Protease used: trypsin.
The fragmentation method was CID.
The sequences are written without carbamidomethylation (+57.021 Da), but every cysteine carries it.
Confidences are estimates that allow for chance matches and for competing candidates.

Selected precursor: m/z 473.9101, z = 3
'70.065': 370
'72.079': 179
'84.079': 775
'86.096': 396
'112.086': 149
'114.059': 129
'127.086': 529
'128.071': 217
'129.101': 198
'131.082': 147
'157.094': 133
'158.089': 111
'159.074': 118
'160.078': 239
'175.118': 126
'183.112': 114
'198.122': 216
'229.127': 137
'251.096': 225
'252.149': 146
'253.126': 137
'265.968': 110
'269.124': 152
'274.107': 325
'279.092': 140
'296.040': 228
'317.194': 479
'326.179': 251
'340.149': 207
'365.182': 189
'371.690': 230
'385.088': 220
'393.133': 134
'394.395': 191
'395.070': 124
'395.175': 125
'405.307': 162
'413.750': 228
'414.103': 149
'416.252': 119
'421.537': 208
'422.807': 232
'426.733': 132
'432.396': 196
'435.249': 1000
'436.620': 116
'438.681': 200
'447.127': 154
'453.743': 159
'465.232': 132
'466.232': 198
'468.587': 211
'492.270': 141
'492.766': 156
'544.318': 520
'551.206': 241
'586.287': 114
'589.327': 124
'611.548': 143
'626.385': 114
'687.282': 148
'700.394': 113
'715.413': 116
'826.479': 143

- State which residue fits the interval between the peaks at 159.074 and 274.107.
  A gap of 115.033 fits aspartate (D), residue mass 115.027.

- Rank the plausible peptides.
  ASDYNPGK[Carbamyl]AGVAAR (confidence 90%)

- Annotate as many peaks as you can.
  70.065 [imm(P)]; 72.079 [imm(V)]; 112.086 [imm(R-NH3)]; 131.082 [a2]; 158.089 [y1-NH3]; 159.074 [b2]; 175.118 [y1]; 229.127 [y2-NH3]; 269.124 [internal-NPG]; 274.107 [b3]; 317.194 [y3]; 326.179 [internal-PGK[Carbamyl]]; 416.252 [y4]; 426.733 [y9-NH3^2]; 435.249 [y9^2]; 492.270 [y10^2]; 544.318 [y6]; 551.206 [b5]; 715.413 [y7]

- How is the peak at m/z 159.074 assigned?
  The signal at m/z 159.074 corresponds to b2, namely the first 2 residues (AS), charge 1+.

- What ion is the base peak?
  Assignment for m/z 435.249: y9^2, i.e. the last 9 residues (PGKAGVAAR), charge 2+.

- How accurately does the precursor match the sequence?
  Theoretical m/z = 473.9040, thus error = +12.8 ppm.